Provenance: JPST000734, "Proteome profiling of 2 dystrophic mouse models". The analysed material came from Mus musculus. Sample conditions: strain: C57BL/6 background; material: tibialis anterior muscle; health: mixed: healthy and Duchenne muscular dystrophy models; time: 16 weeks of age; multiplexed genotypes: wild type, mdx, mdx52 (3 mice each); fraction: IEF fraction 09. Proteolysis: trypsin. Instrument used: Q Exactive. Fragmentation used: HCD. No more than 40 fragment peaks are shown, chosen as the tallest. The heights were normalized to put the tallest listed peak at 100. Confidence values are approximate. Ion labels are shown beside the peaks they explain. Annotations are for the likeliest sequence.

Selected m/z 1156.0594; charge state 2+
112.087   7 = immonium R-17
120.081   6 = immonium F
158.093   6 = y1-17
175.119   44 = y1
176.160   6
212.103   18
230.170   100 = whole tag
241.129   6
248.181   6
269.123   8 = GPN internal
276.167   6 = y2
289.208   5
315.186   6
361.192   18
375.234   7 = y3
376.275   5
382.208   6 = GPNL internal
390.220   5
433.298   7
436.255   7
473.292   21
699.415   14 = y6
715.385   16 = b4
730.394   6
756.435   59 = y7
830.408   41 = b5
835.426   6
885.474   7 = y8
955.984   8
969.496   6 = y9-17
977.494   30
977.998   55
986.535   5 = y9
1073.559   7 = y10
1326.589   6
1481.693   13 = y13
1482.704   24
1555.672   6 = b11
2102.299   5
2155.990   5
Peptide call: [TMT6plex]-AADK[Succinyl]DTC[Carbamidomethyl]FSTEGPNLVTR
Probability: 85%
PTMs: a TMT 6/10/11-plex tag on the N-terminus, succinylation on K4 and carbamidomethylation on C7 | Molecular formula: C94[13C]4H156N25[15N]O36S | Precursor error: +1.8 ppm | Cleavages seen: 10 of 17 | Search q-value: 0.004 | Protein's organism: Mus musculus | Neutral mass: 2310.104 Da